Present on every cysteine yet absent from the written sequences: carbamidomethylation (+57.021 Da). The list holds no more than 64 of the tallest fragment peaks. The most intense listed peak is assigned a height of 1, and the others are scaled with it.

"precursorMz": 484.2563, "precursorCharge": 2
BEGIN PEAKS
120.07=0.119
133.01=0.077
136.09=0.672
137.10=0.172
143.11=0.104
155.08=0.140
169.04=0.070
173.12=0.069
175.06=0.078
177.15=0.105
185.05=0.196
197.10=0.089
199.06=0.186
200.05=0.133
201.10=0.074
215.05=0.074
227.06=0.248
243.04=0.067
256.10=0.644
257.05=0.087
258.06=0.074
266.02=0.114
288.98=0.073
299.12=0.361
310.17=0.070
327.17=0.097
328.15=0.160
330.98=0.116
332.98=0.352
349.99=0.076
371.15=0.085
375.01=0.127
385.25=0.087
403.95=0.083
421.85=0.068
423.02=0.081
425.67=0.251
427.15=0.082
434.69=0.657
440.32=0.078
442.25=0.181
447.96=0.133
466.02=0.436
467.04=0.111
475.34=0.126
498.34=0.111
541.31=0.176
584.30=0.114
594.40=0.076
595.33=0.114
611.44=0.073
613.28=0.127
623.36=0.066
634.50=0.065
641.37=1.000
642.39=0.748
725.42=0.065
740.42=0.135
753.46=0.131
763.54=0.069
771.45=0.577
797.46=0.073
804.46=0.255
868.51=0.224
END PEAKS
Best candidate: VPETVADAR[Label:13C(6)15N(4)] 99%
Modified residues: a heavy SILAC label on R9 | Elemental formula: C34[13C]6H68N8[15N]4O15 | Calculated monoisotopic mass: 966.5010 Da | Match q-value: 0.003 | Species: Homo sapiens | Measured neutral mass: 966.498 Da | Order taken from the database: none
Interpreted peaks: y1 +R[Label:13C(6)15N(4)] at 185.05 | y2 +A at 256.10 | y3 +D at 371.15 | y4 +A at 442.25 | y5 +V at 541.31 | y6 +T at 642.39 | y7 +E at 771.45 | y8 +P at 868.51 | y8²⁺ at 434.69 | b2 +VP at 197.10 | b4 +ET at 427.15 | a2 at 169.04 | a5 at 498.34 | parent-H2O²⁺ at 475.34

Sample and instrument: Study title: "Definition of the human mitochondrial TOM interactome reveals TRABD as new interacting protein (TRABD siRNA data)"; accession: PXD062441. Species of origin: Homo sapiens. Sample details: strain: HEK293 Flp-In T-REx; material: whole cell lysate; medium: SILAC DMEM high glucose with 10% dialyzed FBS; time: 72 h after siRNA transfection; silac mix: TRABD siRNA versus non-targeting siRNA. Digestion: trypsin. Acquired on Orbitrap Ascend with HCD. The fragment scans are low resolution (about ±0.5 m/z).